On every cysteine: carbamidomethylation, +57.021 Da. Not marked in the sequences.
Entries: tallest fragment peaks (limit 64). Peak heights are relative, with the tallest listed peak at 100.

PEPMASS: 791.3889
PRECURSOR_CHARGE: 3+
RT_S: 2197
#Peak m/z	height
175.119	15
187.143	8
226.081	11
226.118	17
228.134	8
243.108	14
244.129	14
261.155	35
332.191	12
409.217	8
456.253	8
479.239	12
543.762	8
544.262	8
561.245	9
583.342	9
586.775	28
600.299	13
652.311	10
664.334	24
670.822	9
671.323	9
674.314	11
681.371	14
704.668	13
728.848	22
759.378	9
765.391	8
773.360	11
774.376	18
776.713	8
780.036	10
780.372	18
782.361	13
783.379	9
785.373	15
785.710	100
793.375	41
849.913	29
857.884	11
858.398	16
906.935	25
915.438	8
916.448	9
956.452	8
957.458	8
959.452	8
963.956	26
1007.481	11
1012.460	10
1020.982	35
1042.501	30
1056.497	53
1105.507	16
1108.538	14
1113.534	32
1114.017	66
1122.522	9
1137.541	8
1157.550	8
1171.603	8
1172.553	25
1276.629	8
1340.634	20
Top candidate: RVAETERDELQEELNNNANK 0.99
Elemental formula: C95H158N32O39
Explained intensity: 52%
Backbone bonds with an ion: 14 of 19
Residues whose order the peaks leave open: V2-E4, T5-D8
Annotation: 228.134 -> int(LN) | 244.129 -> y2-NH3 | 261.155 -> y2 | 332.191 -> y3 | 456.253 -> b4 | 479.239 -> b8^2 | 543.762 -> b9^2 | 544.262 -> b9^2 M+1 | 600.299 -> b10^2 | 664.334 -> b11^2 | 674.314 -> y6 | 728.848 -> b12^2 | 785.373 -> p-H2O^3 | 785.710 -> p-NH3^3 | 793.375 -> b13^2 | 849.913 -> b14^2 | 906.935 -> b15^2 | 916.448 -> y8 | 957.458 -> b8 | 963.956 -> b16^2 | 1012.460 -> b17-NH3^2 | 1020.982 -> b17^2 | 1056.497 -> b18^2 | 1108.538 -> y19^2 | 1113.534 -> b19^2

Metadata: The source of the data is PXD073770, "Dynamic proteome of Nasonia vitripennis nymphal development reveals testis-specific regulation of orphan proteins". The sample material stems from Nasonia vitripennis. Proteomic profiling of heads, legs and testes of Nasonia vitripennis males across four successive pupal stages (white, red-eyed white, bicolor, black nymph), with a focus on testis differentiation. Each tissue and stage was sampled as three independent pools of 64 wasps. The peptides come from proteins digested with trypsin. The measurements were made on Q Exactive HF.